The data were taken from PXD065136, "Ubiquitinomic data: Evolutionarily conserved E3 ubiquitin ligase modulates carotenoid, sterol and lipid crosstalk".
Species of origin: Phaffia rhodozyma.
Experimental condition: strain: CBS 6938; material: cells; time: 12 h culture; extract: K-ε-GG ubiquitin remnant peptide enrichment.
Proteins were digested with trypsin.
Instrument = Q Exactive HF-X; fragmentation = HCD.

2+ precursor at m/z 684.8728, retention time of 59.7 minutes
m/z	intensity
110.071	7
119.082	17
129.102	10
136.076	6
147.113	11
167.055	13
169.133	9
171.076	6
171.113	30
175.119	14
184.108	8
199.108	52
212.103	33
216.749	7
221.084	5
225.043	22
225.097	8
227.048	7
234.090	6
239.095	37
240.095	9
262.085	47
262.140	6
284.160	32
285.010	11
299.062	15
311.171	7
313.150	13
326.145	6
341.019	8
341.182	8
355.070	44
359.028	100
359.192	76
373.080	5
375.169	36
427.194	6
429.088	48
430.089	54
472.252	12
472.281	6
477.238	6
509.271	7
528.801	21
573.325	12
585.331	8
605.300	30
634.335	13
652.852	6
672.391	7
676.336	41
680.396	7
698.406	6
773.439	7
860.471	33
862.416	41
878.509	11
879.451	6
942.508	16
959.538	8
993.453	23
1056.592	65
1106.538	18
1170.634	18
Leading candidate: TPNPVSTVTLPDK
Conf.: 99%
Modifications: none; Theoretical neutral mass: 1367.7296 Da; Explained intensity: 36%; Cleavages seen: 11 of 12; Measured neutral mass: 1367.731 Da
Fragment annotation: 129.10 -> y1-H2O | 147.11 -> y1 | 171.11 -> a2 | 199.11 -> b2 | 262.14 -> y2 | 284.16 -> PVS internal | 311.17 -> NPV internal | 313.15 -> b3 | 341.18 -> y3-H2O | 359.19 -> y3 | 472.28 -> y4 | 509.27 -> b5 | 528.80 -> y10++ | 573.33 -> y5 | 672.39 -> y6 | 773.44 -> y7 | 860.47 -> y8 | 879.45 -> b9-H2O | 942.51 -> y9-NH3 | 959.54 -> y9 | 1056.59 -> y10 | 1170.63 -> y11
Probable co-eluting peptide: TC[Carbamidomethyl]LMWAGANSTR/2 at m/z 684.31, with 175.12 -> y1 | 262.09 -> b2 | 375.17 -> b3 | 477.24 -> y4 | 605.30 -> y6 | 676.34 -> y7 | 862.42 -> y8 | 993.45 -> y9 | 1106.54 -> y10